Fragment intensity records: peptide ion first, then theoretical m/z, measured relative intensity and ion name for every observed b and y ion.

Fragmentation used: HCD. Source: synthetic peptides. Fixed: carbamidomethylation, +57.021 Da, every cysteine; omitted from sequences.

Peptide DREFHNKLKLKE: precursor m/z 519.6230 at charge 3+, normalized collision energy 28
(148.060 100) "y1"
(276.155 54) "y2"
(343.156 54) "b5(2+)"
(379.760 8) "y6(2+)"
(389.239 15) "y3"
(400.178 69) "b6(2+)"
(401.178 23) "b3"
(436.782 62) "y7(2+)"
(464.225 100) "b7(2+)"
(505.311 15) "y8(2+)"
(517.334 23) "y4"
(520.767 54) "b8(2+)"
(548.246 31) "b4"
(578.846 23) "y9(2+)"
(584.815 31) "b9(2+)"
(630.419 54) "y5"
(641.357 69) "b10(2+)"
(685.305 46) "b5"
(705.404 46) "b11(2+)"
(758.513 23) "y6"
(799.348 8) "b6"
(872.556 15) "y7"

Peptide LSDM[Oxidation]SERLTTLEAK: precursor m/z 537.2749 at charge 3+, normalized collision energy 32
(147.113 13) "y1"
(201.123 13) "b2"
(218.150 33) "y2"
(316.150 2) "b3"
(347.193 5) "y3"
(418.184 1) "b7(2+)"
(460.277 3) "y4"
(466.282 2) "y8(2+)"
(530.803 2) "y9(2+)"
(561.324 4) "y5"
(574.320 11) "y10(2+)"
(575.774 1) "b10(2+)"
(647.837 15) "y11(2+)"
(662.372 3) "y6"
(696.837 2) "b12(2+)"
(705.351 40) "y12(2+)"
(748.867 100) "y13(2+)"
(775.456 1) "y7"
(835.361 1) "b7"
(1150.541 3) "b10"

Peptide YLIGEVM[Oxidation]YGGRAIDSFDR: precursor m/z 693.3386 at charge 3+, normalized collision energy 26
(175.119 5) "y1"
(277.155 61) "b2"
(390.239 4) "b3"
(524.246 11) "y4"
(547.273 5) "y10(2+)"
(576.303 2) "b5"
(628.805 8) "y11(2+)"
(675.371 4) "b6"
(702.322 9) "y12(2+)"
(751.856 15) "y13(2+)"
(752.357 15) "y6"
(816.378 12) "y14(2+)"
(844.888 98) "y15(2+)"
(901.431 100) "y16(2+)"
(957.973 6) "y17(2+)"

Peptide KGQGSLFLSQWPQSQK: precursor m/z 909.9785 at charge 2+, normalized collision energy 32
(147.113 10) "y1"
(186.124 3) "b2"
(275.171 5) "y2"
(314.182 6) "b3"
(362.203 29) "y3"
(371.204 2) "b4"
(458.236 5) "b5"
(490.262 5) "y4"
(571.320 10) "b6"
(587.315 100) "y5"
(718.388 11) "b7"
(773.394 23) "y6"
(831.472 14) "b8"
(901.453 19) "y7"
(918.504 5) "b9"
(988.485 21) "y8"
(1046.563 15) "b10"
(1101.569 12) "y9"
(1232.642 26) "b11"
(1248.637 13) "y10"
(1329.695 1) "b12"
(1361.721 5) "y11"
(1448.753 3) "y12"
(1457.754 4) "b13"
(1505.775 4) "y13"
(1672.844 1) "b15"
(1690.855 4) "y15"

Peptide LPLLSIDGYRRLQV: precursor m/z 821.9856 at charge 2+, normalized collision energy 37
(211.144 100) "b2"
(324.228 61) "b3"
(437.312 12) "b4"
(446.262 72) "y7(2+)"
(503.775 6) "y8(2+)"
(515.330 11) "y4"
(524.344 8) "b5"
(603.833 6) "y10(2+)"
(642.875 10) "b11(2+)"
(660.375 7) "y11(2+)"
(699.417 6) "b12(2+)"
(716.917 7) "y12(2+)"
(752.455 15) "b7"
(763.446 12) "b13(2+)"
(765.444 40) "y13(2+)"
(891.516 50) "y7"
(1006.543 6) "y8"
(1206.659 6) "y10"

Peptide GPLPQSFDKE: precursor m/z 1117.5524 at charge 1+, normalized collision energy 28
(155.081 2) "b2"
(268.166 1) "b3"
(276.155 2) "y2"
(365.218 2) "b4"
(391.182 2) "y3"
(493.277 4) "b5"
(538.251 3) "y4"
(580.309 5) "b6"
(625.283 15) "y5"
(727.377 9) "b7"
(753.341 1) "y6"
(842.404 11) "b8"
(850.394 100) "y7"
(963.478 5) "y8"
(970.499 15) "b9"
(1060.531 3) "y9"

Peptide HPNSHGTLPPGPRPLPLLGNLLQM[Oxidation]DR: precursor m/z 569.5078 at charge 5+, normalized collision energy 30
(175.119 10) "y1"
(235.119 7) "b2"
(283.124 4) "y4(2+)"
(287.130 1) "b5(2+)"
(290.146 7) "y2"
(315.641 2) "b6(2+)"
(339.666 11) "y5(2+)"
(366.165 14) "b7(2+)"
(396.208 4) "y6(2+)"
(422.707 28) "b8(2+)"
(436.194 2) "b4"
(437.181 19) "y3"
(453.229 4) "y7(2+)"
(471.233 11) "b9(2+)"
(520.279 52) "b15(3+)"
(552.630 23) "b16(3+)"
(565.240 100) "y4"
(590.325 50) "b17(3+)"
(628.020 9) "b18(3+)"
(647.027 12) "b19(3+)"
(678.324 76) "y5"
(685.041 3) "b20(3+)"
(722.736 3) "b21(3+)"
(731.322 4) "b7"
(779.916 50) "b15(2+)"
(791.408 11) "y6"
(844.406 29) "b8"
(884.984 65) "b17(2+)"
(905.451 4) "y7"
(941.526 8) "b18(2+)"
(962.472 10) "y8"
(970.037 28) "b19(2+)"
(1027.058 12) "b20(2+)"

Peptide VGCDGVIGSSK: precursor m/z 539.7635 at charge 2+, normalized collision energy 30
(147.113 6) "y1"
(157.097 24) "b2"
(234.145 10) "y2"
(317.128 19) "b3"
(321.177 8) "y3"
(378.198 57) "y4"
(432.155 16) "b4"
(461.719 46) "y9(2+)"
(489.176 8) "b5"
(490.229 5) "y10(2+)"
(491.282 54) "y5"
(588.245 6) "b6"
(590.351 9) "y6"
(647.372 55) "y7"
(701.329 2) "b7"
(762.399 68) "y8"
(922.430 34) "y9"
(979.451 100) "y10"

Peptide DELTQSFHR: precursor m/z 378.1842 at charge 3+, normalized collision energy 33
(156.593 6) "y2(2+)"
(175.119 67) "y1"
(245.077 31) "b2"
(273.643 7) "y4(2+)"
(312.178 38) "y2"
(337.672 6) "y5(2+)"
(388.196 18) "y6(2+)"
(459.246 25) "y3"
(546.278 100) "y4"
(674.337 39) "y5"
(775.385 27) "y6"

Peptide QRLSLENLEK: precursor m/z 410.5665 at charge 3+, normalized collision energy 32
(147.113 29) "y1"
(276.155 28) "y2"
(285.167 16) "b2"
(389.239 23) "y3"
(398.251 12) "b3"
(485.283 100) "b4"
(503.282 37) "y4"
(598.367 33) "b5"
(632.325 35) "y5"
(727.410 9) "b6"
(745.409 5) "y6"
(841.453 8) "b7"

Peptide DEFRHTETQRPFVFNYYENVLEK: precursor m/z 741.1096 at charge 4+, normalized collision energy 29
(147.113 13) "y1"
(245.077 3) "b2"
(276.155 13) "y2"
(343.156 7) "b5(2+)"
(389.239 15) "y3"
(393.680 4) "b6(2+)"
(447.732 10) "y7(2+)"
(458.201 7) "b7(2+)"
(488.308 5) "y4"
(515.580 10) "b12(3+)"
(529.264 5) "y8(2+)"
(548.246 3) "b4"
(548.602 18) "b13(3+)"
(597.625 14) "b14(3+)"
(602.351 27) "y5"
(635.639 40) "b15(3+)"
(650.805 5) "b10(2+)"
(685.305 6) "b5"
(689.994 9) "b16(3+)"
(709.354 2) "y11(2+)"
(731.393 66) "y6"
(772.866 16) "b12(2+)"
(787.363 2) "b18(3+)"
(822.400 69) "b13(2+)"
(825.377 2) "b19(3+)"
(831.414 4) "y13(2+)"
(857.431 1) "y20(3+)"
(894.457 68) "y7"
(895.934 50) "b14(2+)"
(906.454 6) "y21(3+)"
(915.396 3) "b7"
(952.956 100) "b15(2+)"
(1024.018 5) "y16(2+)"
(1034.487 41) "b16(2+)"
(1057.520 21) "y8"
(1088.539 4) "y17(2+)"
(1116.019 5) "b17(2+)"
(1171.563 10) "y9"
(1180.540 6) "b18(2+)"
(1237.562 4) "b19(2+)"
(1287.096 2) "b20(2+)"

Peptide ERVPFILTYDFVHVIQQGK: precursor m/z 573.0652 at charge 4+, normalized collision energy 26
(147.113 1) "y1"
(204.134 1) "y2"
(241.640 2) "b4(2+)"
(315.174 1) "b5(2+)"
(332.193 2) "y3"
(371.716 7) "b6(2+)"
(385.219 7) "b3"
(405.235 2) "y7(2+)"
(428.258 10) "b7(2+)"
(460.251 5) "y4"
(478.782 6) "b8(2+)"
(478.917 5) "y12(3+)"
(516.612 6) "y13(3+)"
(528.303 5) "y9(2+)"
(554.307 2) "y14(3+)"
(573.336 100) "y5"
(585.817 18) "y10(2+)"
(629.341 57) "b5"
(667.349 47) "y11(2+)"
(672.404 2) "y6"
(717.872 83) "y12(2+)"
(742.425 57) "b6"
(774.414 49) "y13(2+)"
(809.463 10) "y7"
(830.956 5) "y14(2+)"
(855.509 7) "b7"
(908.531 2) "y8"
(1055.600 2) "y9"

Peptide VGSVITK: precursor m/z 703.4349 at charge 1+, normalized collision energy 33
(147.113 29) "y1"
(157.097 11) "b2"
(244.129 75) "b3"
(248.160 100) "y2"
(343.198 90) "b4"
(361.245 96) "y3"
(456.282 27) "b5"
(460.313 17) "y4"
(547.345 15) "y5"
(557.329 11) "b6"
(604.366 16) "y6"